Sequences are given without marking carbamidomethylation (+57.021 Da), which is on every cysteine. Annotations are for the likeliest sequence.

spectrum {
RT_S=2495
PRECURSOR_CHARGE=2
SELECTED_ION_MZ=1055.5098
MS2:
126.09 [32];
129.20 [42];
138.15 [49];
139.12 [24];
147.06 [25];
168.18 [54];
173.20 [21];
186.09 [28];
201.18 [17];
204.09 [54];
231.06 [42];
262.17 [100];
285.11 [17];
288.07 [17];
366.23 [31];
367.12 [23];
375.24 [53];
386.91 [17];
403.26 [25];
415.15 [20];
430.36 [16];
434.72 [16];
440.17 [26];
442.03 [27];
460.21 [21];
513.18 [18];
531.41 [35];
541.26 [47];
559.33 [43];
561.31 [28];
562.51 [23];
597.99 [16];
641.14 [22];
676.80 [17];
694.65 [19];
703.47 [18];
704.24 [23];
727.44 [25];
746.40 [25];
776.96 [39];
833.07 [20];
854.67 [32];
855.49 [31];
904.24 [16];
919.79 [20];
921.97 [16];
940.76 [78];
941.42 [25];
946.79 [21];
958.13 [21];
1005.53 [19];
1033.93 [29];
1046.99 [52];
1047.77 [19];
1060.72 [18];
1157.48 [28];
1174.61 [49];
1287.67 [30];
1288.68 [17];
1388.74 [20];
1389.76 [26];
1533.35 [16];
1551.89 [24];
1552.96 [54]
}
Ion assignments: y1 +K 147.06 | y2 +N[Deamidated] 262.17 | y3 +I 375.24 | y4 +W 561.31 | y8 1060.72 | y9 +N 1174.61 | y10 +L 1287.67 | y11 +T 1388.74 | y12 +Y 1551.89 | y14^2 +GV 854.67 | y16^2 +GD 940.76 | b2 +TE 231.06 | b3 +G 288.07 | b4 +D 403.26 | b5 +G 460.21 | b6 +V 559.33 | y1-H2O 129.20 | y9-NH3 1157.48 | b6-H2O 541.26 | b7-H2O 704.24 | p-H2O^2 1046.99 | y10 iso1 1288.68
Sequences that fit: {"TEGDGVYTLNNEKQWIN[Deamidated]K": "firm"}
Calculated mass: 2109.0015 Da; Intensity explained: 43%; Bonds covered: 13 of 17; Protein's organism: Homo sapiens; Residues the ladder does not order: T1-E2, N11-Q14

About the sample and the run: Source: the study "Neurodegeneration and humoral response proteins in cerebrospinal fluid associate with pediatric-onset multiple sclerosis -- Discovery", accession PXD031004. This sample is of Homo sapiens origin. Conditions of this sample: material: cerebrospinal fluid; time: first demyelinating attack. The peptides result from digestion with trypsin. Acquisition was done on Orbitrap Fusion. Fragment masses are of low resolution, good to about 0.5 m/z.